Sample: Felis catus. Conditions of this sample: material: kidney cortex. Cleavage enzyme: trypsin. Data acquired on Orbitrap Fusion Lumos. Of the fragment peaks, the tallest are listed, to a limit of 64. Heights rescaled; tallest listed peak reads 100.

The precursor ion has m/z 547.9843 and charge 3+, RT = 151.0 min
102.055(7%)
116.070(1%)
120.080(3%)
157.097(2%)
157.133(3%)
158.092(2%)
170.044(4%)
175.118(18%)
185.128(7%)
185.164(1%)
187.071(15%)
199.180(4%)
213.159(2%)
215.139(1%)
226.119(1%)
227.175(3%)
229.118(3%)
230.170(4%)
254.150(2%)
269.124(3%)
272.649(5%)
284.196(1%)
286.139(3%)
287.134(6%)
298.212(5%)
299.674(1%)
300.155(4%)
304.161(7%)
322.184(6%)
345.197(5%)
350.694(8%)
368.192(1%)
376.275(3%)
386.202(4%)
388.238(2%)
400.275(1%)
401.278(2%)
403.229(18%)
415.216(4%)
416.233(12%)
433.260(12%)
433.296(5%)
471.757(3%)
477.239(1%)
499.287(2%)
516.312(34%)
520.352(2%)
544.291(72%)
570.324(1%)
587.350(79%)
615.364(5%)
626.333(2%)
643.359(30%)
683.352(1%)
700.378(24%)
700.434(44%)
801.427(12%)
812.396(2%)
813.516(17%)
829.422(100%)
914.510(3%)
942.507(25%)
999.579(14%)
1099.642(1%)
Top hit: [TMT6plex]-DAQVGELLALVER
Confidence in the match: high, 99%
Mass error: +0.6 ppm | Measured neutral mass: 1640.931 Da
Assigned peaks:
102.055(7%) <imm. E>
116.070(1%) <?>
120.080(3%) <?>
157.097(2%) <int(VG)>
157.133(3%) <int(LA-CO)>
158.092(2%) <y1-NH3+>
170.044(4%) <?>
175.118(18%) <y1+>
185.128(7%) <int(LA)>
185.164(1%) <int(LV-CO)>
187.071(15%) <int(GE)>
199.180(4%) <int(LL-CO)>
213.159(2%) <int(LV)>
215.139(1%) <?>
226.119(1%) <?>
227.175(3%) <int(LL)>
229.118(3%) <int(VE)>
230.170(4%) <tag ion>
254.150(2%) <?>
269.124(3%) <?>
272.649(5%) <?>
284.196(1%) <int(ALV)>
286.139(3%) <int(VGE)>
287.134(6%) <y2-NH3+>
298.212(5%) <int(LLA)>
299.674(1%) <?>
300.155(4%) <int(GEL)>
304.161(7%) <y2+>
322.184(6%) <?>
345.197(5%) <b1+>
350.694(8%) <?>
368.192(1%) <?>
376.275(3%) <?>
386.202(4%) <y3-NH3+>
388.238(2%) <a2+>
400.275(1%) <?>
401.278(2%) <?>
403.229(18%) <y3+>
415.216(4%) <?>
416.233(12%) <b2+>
433.260(12%) <?>
433.296(5%) <?>
471.757(3%) <?>
477.239(1%) <?>
499.287(2%) <y4-NH3+>
516.312(34%) <y4+>
520.352(2%) <?>
544.291(72%) <b3+>
570.324(1%) <y5-NH3+>
587.350(79%) <y5+>
615.364(5%) <a4+>
626.333(2%) <b4-NH3+>
643.359(30%) <b4+>
683.352(1%) <b5-NH3+>
700.378(24%) <b5+>
700.434(44%) <y6+>
801.427(12%) <a6+>
812.396(2%) <b6-NH3+>
813.516(17%) <y7+>
829.422(100%) <b6+>
914.510(3%) <a7+>
942.507(25%) <b7+>
999.579(14%) <y9+>
1099.642(1%) <?>